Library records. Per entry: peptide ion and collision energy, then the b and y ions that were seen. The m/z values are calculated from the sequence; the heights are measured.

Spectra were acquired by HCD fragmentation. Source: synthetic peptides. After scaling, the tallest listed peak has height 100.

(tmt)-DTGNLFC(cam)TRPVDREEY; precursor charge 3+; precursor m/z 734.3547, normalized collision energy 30
1037.492|3(b7) 928.933|39(y15++) 907.416|55(y7) 877.462|26(b6) 803.398|100(b12++)
745.885|16(b11++) 736.335|3(y11++) 730.393|61(b5) 711.294|10(y5) 662.801|3(y10++)
647.824|48(b9++) 617.309|52(b4) 596.267|71(y4) 582.786|13(y9++) 503.266|6(b3)
454.211|10(y7++) 446.245|6(b2) 345.197|32(b1) 182.081|26(y1)

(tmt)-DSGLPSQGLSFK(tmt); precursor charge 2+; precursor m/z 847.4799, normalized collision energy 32
1349.763|13(y11) 1318.684|5(b11) 1262.731|7(y10) 1205.709|4(y9) 1171.616|8(b10)
1092.625|100(y8) 1084.584|12(b9) 995.572|10(y7) 971.500|11(b8) 914.478|12(b7)
908.540|8(y6) 786.419|8(b6) 780.482|28(y5) 723.460|8(y4) 699.387|4(b5)
610.376|34(y3) 602.335|99(b4) 546.816|7(y8++) 523.344|19(y2) 489.251|40(b3)
432.229|12(b2) 376.276|31(y1) 345.197|27(b1)

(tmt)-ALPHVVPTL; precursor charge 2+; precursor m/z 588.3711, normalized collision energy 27
846.540|63(b6) 747.471|18(b5) 648.403|7(b4) 522.824|5(b8++) 511.344|1(b3)
472.300|3(b7++) 429.271|11(y4) 423.774|51(b6++) 414.291|7(b2) 374.239|60(b5++)
330.202|100(y3) 324.705|36(b4++) 233.150|6(y2)